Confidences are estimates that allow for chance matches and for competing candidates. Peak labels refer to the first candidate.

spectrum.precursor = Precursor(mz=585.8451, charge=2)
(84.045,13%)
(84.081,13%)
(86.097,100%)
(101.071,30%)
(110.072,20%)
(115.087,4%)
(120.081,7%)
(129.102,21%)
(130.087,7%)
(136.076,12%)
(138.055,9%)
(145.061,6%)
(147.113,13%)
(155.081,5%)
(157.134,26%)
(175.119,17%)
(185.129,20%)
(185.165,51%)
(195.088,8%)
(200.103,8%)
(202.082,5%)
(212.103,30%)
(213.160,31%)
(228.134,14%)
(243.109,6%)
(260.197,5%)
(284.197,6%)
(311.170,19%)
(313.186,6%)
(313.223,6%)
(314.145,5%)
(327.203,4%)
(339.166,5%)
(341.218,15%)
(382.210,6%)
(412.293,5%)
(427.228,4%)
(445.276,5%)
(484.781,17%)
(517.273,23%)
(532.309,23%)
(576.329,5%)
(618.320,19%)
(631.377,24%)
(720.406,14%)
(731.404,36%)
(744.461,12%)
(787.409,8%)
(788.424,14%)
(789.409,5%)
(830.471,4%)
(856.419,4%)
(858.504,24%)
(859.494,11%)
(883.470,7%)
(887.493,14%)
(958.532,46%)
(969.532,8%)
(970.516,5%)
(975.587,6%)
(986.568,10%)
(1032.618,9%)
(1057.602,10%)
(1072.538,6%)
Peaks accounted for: {"147.11": "y1 +K", "260.20": "y2 +I", "445.28": "y4 +NA", "532.31": "y5 +S", "631.38": "y6 +V", "744.46": "y7 +L", "858.50": "y8 +N", "986.57": "y9 +Q", "1057.60": "y10 +A", "185.13": "b2 +IA", "313.19": "b3 +Q", "427.23": "b4 +N", "129.10": "y1-H2O", "130.09": "y1-NH3", "313.22": "y3-H2O", "969.53": "y9-NH3", "484.78": "y9-H2O 2+", "157.13": "a2", "314.15": "int AQN", "327.20": "int NLV", "84.05": "immonium Q-NH3", "84.08": "immonium K-NH3", "86.10": "immonium L/I", "101.07": "immonium Q"}
Proposed peptide: IAQNLVSNAIK
Conf.: 99%
Matched intensity: 44%; Cleavages seen: 9 of 10; Source protein: histidine kinase (Pden_2352, A1B4J8); Protein positions: 202-212
Apparently also in the isolation window: LVAGVLTPSTGR, charge 2, m/z 585.85; its peaks: y1 175.12, b2 213.16, b3 284.20, b4 341.22, y5 517.27, y6 618.32, y7 731.40, y8 830.47, y9 887.49, y10 958.53

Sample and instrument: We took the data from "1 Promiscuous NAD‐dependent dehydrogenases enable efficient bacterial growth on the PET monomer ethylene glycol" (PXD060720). Origin (species): Paracoccus denitrificans SD1. Recorded for this sample: material: cells. The proteins underwent trypsin digestion. Acquisition: HCD on Orbitrap Exploris 480.